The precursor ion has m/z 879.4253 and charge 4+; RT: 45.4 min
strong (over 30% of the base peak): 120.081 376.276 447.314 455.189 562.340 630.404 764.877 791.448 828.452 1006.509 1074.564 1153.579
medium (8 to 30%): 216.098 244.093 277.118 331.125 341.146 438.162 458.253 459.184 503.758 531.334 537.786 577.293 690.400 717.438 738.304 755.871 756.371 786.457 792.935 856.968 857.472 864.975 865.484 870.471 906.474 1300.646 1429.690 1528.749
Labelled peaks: 120.081 is immonium F, 216.098 is int. SQ, 244.093 is int. QD, 277.118 is int. EF, 331.125 is int. SQD, 341.146 is int. ENP, 376.276 is y1, 447.314 is y2, 455.189 is int. PGGEN, 459.184 is int. SQDQ, 531.334 is b3, 537.786 is y8++, 562.340 is y3, 630.404 is b4, 690.400 is y4, 717.438 is b5, 755.871 is y13-H2O++, 756.371 is y13-NH3++, 764.877 is y13++, 791.448 is y5, 906.474 is y6, 1006.509 is b7, 1074.564 is y8, 1153.579 is b8, 1300.646 is b9, 1429.690 is b10, 1528.749 is y13
Top hit: (tmt)-TVTVSC(cam)EFFESQDQVPGGENPADTQDAK(tmt)
Confidence in the match: very strong
Could also be: n/a
Precursor neutral mass: 3513.672 Da | Order not fixed by the main ion series: T1-T3, C6-E7, S11-V15, P16-N20, P21-A22

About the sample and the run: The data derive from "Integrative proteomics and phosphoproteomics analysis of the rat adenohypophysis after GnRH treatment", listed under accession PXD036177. Taxonomy: Rattus norvegicus. Conditions of this sample: material: adenohypophysis; multiplexed conditions: negative control and GnRH (gonadorelin) treated. Digestion was done with trypsin. Spectra were acquired by HCD fragmentation; the instrument was Q Exactive HF.